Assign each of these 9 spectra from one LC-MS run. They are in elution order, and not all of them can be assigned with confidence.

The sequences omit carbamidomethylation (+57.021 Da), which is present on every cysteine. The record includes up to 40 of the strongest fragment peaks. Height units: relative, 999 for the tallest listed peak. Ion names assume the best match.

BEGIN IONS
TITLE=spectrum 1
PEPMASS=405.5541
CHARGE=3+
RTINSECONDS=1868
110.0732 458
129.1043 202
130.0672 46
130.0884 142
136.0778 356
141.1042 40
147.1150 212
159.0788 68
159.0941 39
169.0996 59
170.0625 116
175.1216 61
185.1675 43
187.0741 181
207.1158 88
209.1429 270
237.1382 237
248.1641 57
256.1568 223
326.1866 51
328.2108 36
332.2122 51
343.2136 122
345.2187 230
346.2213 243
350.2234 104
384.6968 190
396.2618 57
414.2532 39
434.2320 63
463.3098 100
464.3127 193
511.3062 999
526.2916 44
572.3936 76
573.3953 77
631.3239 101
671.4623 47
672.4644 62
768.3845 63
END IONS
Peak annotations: 175.1216 y1 +R, 631.3239 y6, 768.3845 y7 +H, 384.6968 y7²⁺, 434.2320 y8²⁺ +V, 526.2916 y10²⁺ +AI, 207.1158 a2, 350.2234 internal IVH, 110.0732 imm H, 136.0778 imm Y
Ranking:
#1 YAIVHGNDAVR (99%)
Intensity explained: 26%; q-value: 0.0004; Neutral mass: 1213.640 Da

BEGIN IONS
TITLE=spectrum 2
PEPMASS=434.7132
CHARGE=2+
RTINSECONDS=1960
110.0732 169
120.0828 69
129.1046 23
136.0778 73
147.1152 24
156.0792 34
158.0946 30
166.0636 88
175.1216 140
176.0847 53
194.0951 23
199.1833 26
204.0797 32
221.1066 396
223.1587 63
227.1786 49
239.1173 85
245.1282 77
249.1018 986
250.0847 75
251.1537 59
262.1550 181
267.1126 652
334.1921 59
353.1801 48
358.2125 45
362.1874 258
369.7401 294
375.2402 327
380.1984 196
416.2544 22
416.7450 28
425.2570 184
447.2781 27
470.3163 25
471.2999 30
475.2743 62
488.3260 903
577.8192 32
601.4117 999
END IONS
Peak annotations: 147.1152 y1 +K, 353.1801 y6²⁺, 136.0778 imm Y
Ranking:
#1 YPVCMAK (90%)
Intensity explained: 2%; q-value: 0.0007; Neutral mass: 867.412 Da

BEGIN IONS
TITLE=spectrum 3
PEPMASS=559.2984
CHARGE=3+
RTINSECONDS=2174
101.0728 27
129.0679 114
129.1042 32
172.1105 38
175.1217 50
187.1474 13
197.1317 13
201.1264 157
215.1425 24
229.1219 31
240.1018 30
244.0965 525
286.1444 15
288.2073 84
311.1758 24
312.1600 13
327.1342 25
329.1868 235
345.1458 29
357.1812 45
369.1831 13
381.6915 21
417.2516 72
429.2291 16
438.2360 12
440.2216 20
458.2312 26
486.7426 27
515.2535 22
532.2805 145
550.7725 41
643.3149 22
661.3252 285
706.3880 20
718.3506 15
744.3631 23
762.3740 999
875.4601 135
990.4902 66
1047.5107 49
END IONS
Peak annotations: 706.3880 y6, 357.1812 b3 +EQV, 201.1264 y2-NH3, 240.1018 b2-H2O, 329.1868 a3
Ranking:
#1 EQVEQLKDPEYVAK (60%)
Neutral mass: 1674.873 Da

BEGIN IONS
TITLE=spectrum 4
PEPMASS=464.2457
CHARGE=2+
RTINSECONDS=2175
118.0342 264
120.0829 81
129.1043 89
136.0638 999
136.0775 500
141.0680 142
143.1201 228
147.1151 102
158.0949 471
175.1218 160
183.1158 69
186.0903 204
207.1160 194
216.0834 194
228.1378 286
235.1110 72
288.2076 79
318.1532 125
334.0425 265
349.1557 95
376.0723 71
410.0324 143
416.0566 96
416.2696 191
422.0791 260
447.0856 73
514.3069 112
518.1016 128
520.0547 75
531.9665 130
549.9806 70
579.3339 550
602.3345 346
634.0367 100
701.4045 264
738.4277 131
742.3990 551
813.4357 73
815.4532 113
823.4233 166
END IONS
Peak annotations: 175.1218 y1 +R, 288.2076 y2 +L, 416.2696 y3 +Q, 579.3339 y4 +Y, 742.3990 y5 +Y, 813.4357 y6 +A, 186.0903 b2 +NA, 349.1557 b3 +Y, 158.0949 a2, 136.0775 imm Y
Ranking:
#1 NAYYQLR (99%)
Intensity explained: 35%; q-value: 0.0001; Neutral mass: 926.477 Da

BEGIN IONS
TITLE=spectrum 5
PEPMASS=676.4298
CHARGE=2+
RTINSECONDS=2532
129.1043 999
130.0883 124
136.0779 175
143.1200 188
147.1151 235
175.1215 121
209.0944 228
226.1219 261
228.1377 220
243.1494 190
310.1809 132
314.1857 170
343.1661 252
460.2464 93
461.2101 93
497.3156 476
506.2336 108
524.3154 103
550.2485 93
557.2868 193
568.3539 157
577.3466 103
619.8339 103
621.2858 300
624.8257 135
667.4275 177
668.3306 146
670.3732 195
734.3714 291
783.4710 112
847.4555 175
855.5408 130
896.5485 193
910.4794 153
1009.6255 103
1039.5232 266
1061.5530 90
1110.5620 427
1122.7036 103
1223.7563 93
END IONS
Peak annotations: 147.1151 y1 +K, 497.3156 y5, 568.3539 y6 +A, 667.4275 y7 +V, 1009.6255 y10 +LTQ, 1122.7036 y11 +L, 1223.7563 y12 +T, 855.5408 b8, 129.1043 y1-H2O, 130.0883 y1-NH3
Ranking:
#1 KTLLTQVAPPGVK (90%)
Intensity explained: 33%; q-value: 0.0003; Neutral mass: 1350.845 Da
Looks chimeric with: LNDYLIANNM[+15.9949]R (2+, m/z 676.85): 175.1215 y1, 228.1377 b2, 343.1661 b3, 506.2336 b4, 550.2485 y4, 621.2858 y5, 734.3714 y6, 847.4555 y7

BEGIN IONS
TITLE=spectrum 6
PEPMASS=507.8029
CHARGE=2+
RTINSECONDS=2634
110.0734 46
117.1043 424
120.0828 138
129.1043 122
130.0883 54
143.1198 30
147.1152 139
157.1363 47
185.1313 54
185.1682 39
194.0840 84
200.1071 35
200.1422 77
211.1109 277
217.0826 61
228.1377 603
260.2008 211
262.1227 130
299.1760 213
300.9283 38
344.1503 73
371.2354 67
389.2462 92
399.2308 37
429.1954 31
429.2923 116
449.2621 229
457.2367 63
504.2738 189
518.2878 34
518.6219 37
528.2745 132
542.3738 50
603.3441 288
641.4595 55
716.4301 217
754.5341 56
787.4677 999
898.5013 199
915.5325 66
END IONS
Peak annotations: 147.1152 y1 +K, 260.2008 y2 +L, 389.2462 y3 +E, 504.2738 y4 +D, 603.3441 y5 +V, 716.4301 y6 +I, 787.4677 y7 +A, 915.5325 y8 +Q, 228.1377 b2 +VQ, 299.1760 b3 +A, 129.1043 y1-H2O, 130.0883 y1-NH3, 371.2354 y3-H2O, 898.5013 y8-NH3, 449.2621 y8-H2O²⁺, 211.1109 b2-NH3, 200.1422 a2, 157.1363 internal AI-CO, 185.1313 internal AI, 200.1071 internal QA, 344.1503 internal VDE, 399.2308 internal AIVD, 457.2367 internal IVDE
Ranking:
#1 VQAIVDELK (99%)
Intensity explained: 74%; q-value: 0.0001; Neutral mass: 1013.591 Da

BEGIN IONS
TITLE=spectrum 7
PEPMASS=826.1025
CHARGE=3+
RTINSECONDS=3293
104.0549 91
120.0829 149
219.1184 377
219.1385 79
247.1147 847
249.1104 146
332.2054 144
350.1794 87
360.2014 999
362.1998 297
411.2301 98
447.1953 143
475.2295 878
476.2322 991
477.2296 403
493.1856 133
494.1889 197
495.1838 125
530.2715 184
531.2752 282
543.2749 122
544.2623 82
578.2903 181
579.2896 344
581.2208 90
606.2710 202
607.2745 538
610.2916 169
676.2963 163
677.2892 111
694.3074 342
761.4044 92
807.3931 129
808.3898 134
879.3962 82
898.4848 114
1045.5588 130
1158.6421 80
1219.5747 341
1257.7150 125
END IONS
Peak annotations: 879.3962 y8, 1219.5747 y12, 610.2916 y12²⁺, 898.4848 b8, 1045.5588 b9 +F, 1158.6421 b10 +L, 1257.7150 b11 +V, 104.0549 imm M, 120.0829 imm F
Ranking:
#1 RLQNETGVFLVPGSVMGCEGGLR (60%)
Neutral mass: 2475.286 Da

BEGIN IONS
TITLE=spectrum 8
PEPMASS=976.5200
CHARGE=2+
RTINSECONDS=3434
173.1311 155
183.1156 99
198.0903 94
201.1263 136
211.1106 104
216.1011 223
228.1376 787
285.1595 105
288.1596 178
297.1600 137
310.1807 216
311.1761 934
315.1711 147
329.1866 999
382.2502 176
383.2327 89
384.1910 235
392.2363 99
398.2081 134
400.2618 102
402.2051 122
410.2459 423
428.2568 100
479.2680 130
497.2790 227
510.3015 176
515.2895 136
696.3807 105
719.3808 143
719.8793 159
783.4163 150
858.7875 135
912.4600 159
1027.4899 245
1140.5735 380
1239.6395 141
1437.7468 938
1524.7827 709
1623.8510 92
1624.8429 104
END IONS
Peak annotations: 310.1807 y2 +YK, 510.3015 y4 +SI, 696.3807 y5 +W, 783.4163 y6 +S, 912.4600 y7 +E, 1027.4899 y8 +D, 1140.5735 y9 +L, 1239.6395 y10 +V, 1437.7468 y12 +PT, 719.3808 y12²⁺, 1524.7827 y13 +S, 1623.8510 y14 +V, 228.1376 b2 +IN, 329.1866 b3 +T, 428.2568 b4 +V, 515.2895 b5 +S, 211.1106 b2-NH3, 311.1761 b3-H2O, 410.2459 b4-H2O, 497.2790 b5-H2O, 1624.8429 b15-H2O, 400.2618 a4, 173.1311 internal TV-CO, 183.1156 internal TV-H2O, 198.0903 internal NT-H2O, 201.1263 internal TV, 216.1011 internal NT, 288.1596 internal TVS, 297.1600 internal NTV-H2O, 315.1711 internal NTV, 402.2051 internal NTVS, 719.8793 y12²⁺ iso1
Ranking:
#1 INTVSPTVLDESWSIYK (99%)
Intensity explained: 89%; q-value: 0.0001; Neutral mass: 1951.025 Da

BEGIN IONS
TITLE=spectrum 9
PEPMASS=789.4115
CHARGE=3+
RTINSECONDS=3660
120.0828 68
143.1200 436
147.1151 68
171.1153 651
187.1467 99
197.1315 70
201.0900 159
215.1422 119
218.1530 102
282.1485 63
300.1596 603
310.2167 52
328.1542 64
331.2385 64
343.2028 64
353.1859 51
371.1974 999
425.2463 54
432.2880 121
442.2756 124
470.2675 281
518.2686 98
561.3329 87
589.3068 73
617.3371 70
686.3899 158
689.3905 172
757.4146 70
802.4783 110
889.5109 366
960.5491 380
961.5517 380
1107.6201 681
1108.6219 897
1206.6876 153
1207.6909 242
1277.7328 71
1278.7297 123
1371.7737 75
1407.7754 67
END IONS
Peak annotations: 757.4146 y6, 1371.7737 y11, 686.3899 y11²⁺, 215.1422 b2 +LT, 197.1315 b2-H2O, 310.2167 b3-H2O, 187.1467 a2, 120.0828 imm F
Ranking:
#1 LTIEDMYEPYLLQHGFLQR (60%)
Neutral mass: 2365.213 Da

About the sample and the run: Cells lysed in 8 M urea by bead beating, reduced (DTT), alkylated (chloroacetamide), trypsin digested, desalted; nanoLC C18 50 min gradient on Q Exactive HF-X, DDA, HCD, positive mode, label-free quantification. Conditions of this sample: material: bacterial cells; medium: meat simulation medium; time: exponential growth phase. Peptides were generated by digestion with trypsin. Fragmentation: HCD; instrument: Q Exactive HF-X.